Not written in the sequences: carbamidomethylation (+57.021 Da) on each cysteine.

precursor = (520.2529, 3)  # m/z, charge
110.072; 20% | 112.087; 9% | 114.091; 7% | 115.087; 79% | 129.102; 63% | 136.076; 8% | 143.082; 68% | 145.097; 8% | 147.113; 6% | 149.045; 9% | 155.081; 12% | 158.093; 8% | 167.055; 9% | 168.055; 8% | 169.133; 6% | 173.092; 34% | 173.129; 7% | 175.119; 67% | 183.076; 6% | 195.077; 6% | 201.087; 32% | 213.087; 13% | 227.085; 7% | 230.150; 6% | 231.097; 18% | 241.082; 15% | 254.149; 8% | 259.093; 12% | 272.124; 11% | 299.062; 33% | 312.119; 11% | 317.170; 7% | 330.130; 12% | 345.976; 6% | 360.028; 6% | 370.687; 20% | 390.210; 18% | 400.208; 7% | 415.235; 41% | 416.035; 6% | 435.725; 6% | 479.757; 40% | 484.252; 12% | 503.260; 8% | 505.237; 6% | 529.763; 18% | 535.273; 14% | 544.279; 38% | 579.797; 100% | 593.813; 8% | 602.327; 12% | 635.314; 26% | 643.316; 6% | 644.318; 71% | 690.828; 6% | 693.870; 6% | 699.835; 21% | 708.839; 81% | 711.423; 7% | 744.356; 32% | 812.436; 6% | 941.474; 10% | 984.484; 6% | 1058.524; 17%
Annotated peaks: R-NH3 immonium = 112.09, a2+ = 115.09, b2+ = 143.08, y1-NH3+ = 158.09, AE-CO internal = 173.09, y1+ = 175.12, AE-H2O internal = 183.08, AE internal = 201.09, EE-CO internal = 231.10, EE-H2O internal = 241.08, EE internal = 259.09, b3+ = 272.12, AEE-H2O internal = 312.12, AEE internal = 330.13, y7++ = 415.24, y8++ = 479.76, y4+ = 503.26, y9-H2O++ = 535.27, y9++ = 544.28, y10++ = 579.80, y5+ = 602.33, y11-H2O++ = 635.31, y11++ = 644.32, y12-H2O++ = 699.84, y12++ = 708.84, y13++ = 744.36, y7-NH3+ = 812.44, y8-NH3+ = 941.47
First choice: AAEEAEEARVQAER
Certainty: 0.99
Alternatives: none
Modifications: none; Formula: C62H103N21O26; Calculated mass: 1557.7383 Da; Precursor mass error: -0.9 ppm; Intensity explained: 69%; Protein's organism: Homo sapiens; Precursor neutral mass: 1557.737 Da; Order not fixed by the main ion series: A8-R9, Q11-E13

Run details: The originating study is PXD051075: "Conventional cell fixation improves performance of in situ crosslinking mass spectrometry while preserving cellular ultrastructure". Organisms in this study: Escherichia coli and Homo sapiens. The sample was digested using trypsin. The mass spectrometer used was Orbitrap Eclipse, with HCD as the fragmentation method.